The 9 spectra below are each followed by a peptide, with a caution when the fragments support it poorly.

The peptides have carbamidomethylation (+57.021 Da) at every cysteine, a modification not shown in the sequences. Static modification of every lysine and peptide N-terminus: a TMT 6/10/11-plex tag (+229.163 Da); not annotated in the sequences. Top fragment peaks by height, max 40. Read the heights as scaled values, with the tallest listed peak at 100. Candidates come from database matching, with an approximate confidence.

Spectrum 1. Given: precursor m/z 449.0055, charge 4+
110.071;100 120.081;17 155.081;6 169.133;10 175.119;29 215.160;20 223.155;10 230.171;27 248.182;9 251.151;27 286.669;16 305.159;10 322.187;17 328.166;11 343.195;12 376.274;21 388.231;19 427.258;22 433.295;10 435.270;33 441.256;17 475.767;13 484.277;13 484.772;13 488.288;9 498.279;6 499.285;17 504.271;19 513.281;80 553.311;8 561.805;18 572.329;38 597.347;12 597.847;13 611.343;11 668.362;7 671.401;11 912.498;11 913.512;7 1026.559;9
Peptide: RDPSPVSGPVHLFR, 99%
Calculated mass: 1791.9947 Da
Assigned peaks: 110.071: immonium H; 120.081: immonium F; 155.081: internal GP; 175.119: y1; 230.171: cleaved tag; 251.151: b2²⁺; 286.669: y4²⁺; 305.159: y2-NH3; 322.187: y2; 343.195: b4²⁺; 435.270: y3; 441.256: b6²⁺; 475.767: b7-H2O²⁺; 484.277: b2-NH3; 484.772: b7²⁺; 504.271: b8-H2O²⁺; 513.281: b8²⁺; 561.805: b9²⁺; 572.329: y4; 611.343: b10²⁺; 668.362: b4-NH3; 671.401: y5; 912.498: y8

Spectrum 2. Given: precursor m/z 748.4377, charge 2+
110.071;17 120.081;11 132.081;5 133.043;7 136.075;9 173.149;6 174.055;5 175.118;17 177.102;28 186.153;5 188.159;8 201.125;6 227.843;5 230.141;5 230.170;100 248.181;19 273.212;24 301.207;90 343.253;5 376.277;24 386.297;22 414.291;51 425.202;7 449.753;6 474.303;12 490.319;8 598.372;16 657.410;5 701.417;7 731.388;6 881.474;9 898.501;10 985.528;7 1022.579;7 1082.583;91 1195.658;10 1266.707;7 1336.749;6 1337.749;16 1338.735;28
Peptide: AIPSPPTEVSIR, 99%
Calculated mass: 1494.8609 Da
Assigned peaks: 175.118: y1; 201.125: internal SI; 230.170: cleaved tag; 273.212: a1; 301.207: b1; 386.297: a2; 414.291: b2; 425.202: internal PPTE; 449.753: y8²⁺; 474.303: y4; 598.372: b4; 881.474: y8-NH3; 898.501: y8; 985.528: y9; 1022.579: b8; 1082.583: y10; 1195.658: y11

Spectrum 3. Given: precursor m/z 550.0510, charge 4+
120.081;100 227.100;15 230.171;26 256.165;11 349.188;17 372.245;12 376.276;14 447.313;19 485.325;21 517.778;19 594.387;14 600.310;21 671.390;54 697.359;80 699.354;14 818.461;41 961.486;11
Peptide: AALEGFLAALQADPPQAER, 90%
Calculated mass: 2196.1742 Da
Assigned peaks: 120.081: immonium F; 230.171: cleaved tag; 256.165: internal LAA; 349.188: y6²⁺; 372.245: b2; 485.325: b3; 600.310: y5; 671.390: b5; 697.359: y6; 818.461: b6

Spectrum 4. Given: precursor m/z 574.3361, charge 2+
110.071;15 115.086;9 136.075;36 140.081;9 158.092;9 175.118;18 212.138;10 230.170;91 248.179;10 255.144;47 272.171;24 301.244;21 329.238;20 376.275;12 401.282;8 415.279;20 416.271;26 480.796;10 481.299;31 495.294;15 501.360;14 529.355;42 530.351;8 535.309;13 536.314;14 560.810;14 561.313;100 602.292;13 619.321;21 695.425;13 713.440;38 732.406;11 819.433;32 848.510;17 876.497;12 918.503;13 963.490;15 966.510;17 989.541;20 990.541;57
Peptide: VSLPSYPR, 99%
Calculated mass: 1146.6600 Da
Assigned peaks: 136.075: immonium Y; 158.092: y1-NH3; 175.118: y1; 230.170: cleaved tag; 255.144: y2-NH3; 272.171: y2; 301.244: a1; 329.238: b1; 416.271: b2; 501.360: a3; 529.355: b3; 602.292: y5-NH3; 619.321: y5; 695.425: b5-H2O; 713.440: b5; 732.406: y6; 819.433: y7; 848.510: a6; 876.497: b6

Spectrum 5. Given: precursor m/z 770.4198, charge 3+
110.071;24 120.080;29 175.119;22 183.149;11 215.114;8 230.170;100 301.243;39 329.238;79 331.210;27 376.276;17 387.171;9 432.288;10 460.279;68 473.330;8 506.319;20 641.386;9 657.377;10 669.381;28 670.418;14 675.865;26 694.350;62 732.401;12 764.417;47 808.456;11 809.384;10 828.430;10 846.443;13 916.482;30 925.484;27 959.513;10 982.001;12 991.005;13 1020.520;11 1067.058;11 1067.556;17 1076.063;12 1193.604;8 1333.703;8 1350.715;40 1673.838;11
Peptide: VMP(+15.99)ICLPSKDYAEVGR, 55% / VM(+15.99)PICLPSKDYAEVGR, 45%
The fragments leave the site open.
Assigned peaks, assuming the first: 175.119: y1; 215.114: y2-NH3; 230.170: cleaved tag; 301.243: a1; 329.238: b1; 331.210: y3; 387.171: internal P(+15.99)IC; 432.288: a2; 460.279: b2; 657.377: internal PSKD; 675.865: y10²⁺; 694.350: y6; 732.401: y11²⁺; 764.417: p-H2O³⁺; 808.456: b10²⁺; 809.384: y7; 828.430: b5-H2O; 846.443: b5; 916.482: b12-H2O²⁺; 925.484: b12²⁺; 959.513: b6; 982.001: y15-H2O²⁺; 991.005: y15²⁺; 1333.703: y10-NH3; 1350.715: y10

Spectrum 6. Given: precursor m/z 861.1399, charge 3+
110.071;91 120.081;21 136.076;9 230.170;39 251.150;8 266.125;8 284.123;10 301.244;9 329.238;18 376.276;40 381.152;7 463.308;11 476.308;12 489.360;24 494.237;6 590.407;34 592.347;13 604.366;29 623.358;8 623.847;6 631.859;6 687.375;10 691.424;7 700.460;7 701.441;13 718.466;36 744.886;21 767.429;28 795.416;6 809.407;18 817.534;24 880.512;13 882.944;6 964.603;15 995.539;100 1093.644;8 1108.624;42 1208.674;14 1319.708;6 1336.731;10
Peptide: VFQYIDLHQDEFVQTLK, 99%
Calculated mass: 2580.3994 Da
Assigned peaks: 110.071: immonium H; 120.081: immonium F; 136.076: immonium Y; 230.170: cleaved tag; 251.150: internal LH; 266.125: internal HQ; 301.244: a1; 329.238: b1; 376.276: y1; 381.152: internal HQD; 476.308: b2; 489.360: y2; 494.237: internal DLHQ; 590.407: y3; 604.366: b3; 687.375: b9²⁺; 700.460: y4-H2O; 701.441: y4-NH3; 718.466: y4; 744.886: b10²⁺; 767.429: b4; 809.407: b11²⁺; 817.534: y5; 880.512: b5; 882.944: b12²⁺; 964.603: y6; 995.539: b6; 1093.644: y7; 1108.624: b7; 1208.674: y8; 1319.708: y9-NH3; 1336.731: y9

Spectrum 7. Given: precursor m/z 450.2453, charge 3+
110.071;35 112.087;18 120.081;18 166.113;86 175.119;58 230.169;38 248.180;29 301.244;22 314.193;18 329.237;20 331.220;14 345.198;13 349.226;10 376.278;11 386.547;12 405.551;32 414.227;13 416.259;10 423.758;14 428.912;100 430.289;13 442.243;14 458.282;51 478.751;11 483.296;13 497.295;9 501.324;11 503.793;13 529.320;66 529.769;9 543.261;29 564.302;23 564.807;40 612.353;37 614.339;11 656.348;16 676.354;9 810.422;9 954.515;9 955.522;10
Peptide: VEAM(+15.99)LNDRR, 99%
Calculated mass: 1347.7132 Da
Assigned peaks: 112.087: immonium R-NH3; 166.113: y2²⁺; 175.119: y1; 230.169: cleaved tag; 301.244: a1; 314.193: y2-NH3; 329.237: b1; 331.220: y2; 428.912: p-CH4SO³⁺; 430.289: a2; 458.282: b2; 501.324: a3; 529.320: b3; 543.261: y4-NH3; 612.353: b4-CH4SO; 656.348: y5-NH3; 676.354: b4; 954.515: b7-CH4SO; 955.522: b7-CH4SO+i

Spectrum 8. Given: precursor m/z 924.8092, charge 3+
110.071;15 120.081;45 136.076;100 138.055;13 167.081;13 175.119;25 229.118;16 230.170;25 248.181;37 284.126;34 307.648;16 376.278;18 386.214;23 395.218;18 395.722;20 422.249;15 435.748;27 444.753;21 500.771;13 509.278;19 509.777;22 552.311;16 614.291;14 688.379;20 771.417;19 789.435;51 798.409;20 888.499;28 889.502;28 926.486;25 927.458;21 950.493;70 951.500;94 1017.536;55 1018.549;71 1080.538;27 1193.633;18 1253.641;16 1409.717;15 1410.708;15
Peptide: TVSGNTVEYALTDLEPATEYTLR, 90%
Calculated mass: 2771.4068 Da
Assigned peaks: 136.076: immonium Y; 175.119: y1; 230.170: cleaved tag; 552.311: y4; 688.379: b5; 771.417: b6-H2O; 789.435: b6; 888.499: b7; 889.502: b7+i; 950.493: y8; 1017.536: b8

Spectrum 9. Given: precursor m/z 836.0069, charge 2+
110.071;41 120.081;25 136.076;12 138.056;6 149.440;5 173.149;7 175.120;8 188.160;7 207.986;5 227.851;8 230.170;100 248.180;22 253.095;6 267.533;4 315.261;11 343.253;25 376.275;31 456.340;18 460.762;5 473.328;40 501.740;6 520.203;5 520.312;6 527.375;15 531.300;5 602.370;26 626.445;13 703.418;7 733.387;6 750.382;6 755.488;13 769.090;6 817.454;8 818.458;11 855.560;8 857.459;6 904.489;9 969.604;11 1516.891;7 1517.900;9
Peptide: LLAVEVNTPEK, 95%
Calculated mass: 1670.0020 Da
Assigned peaks: 230.170: cleaved tag; 315.261: a1; 343.253: b1; 376.275: y1; 456.340: b2; 527.375: b3; 602.370: y3; 626.445: b4; 703.418: y4; 755.488: b5; 817.454: y5

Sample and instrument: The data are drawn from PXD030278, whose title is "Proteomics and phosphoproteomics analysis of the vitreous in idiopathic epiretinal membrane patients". The sample was prepared from Homo sapiens. Vitreous lysed with protease and phosphatase inhibitors, acetone-precipitated, trypsin-digested, TMT-labelled, high-pH RP fractionated into 9 fractions, IMAC phosphopeptide enrichment; nanoLC-MS/MS on Orbitrap Exploris 480 with FAIMS, DDA HCD. Recorded for this sample: material: vitreous humor. Proteins were cut into peptides with trypsin. Mass spectrometer: Orbitrap Exploris 480. Fragmentation method: HCD.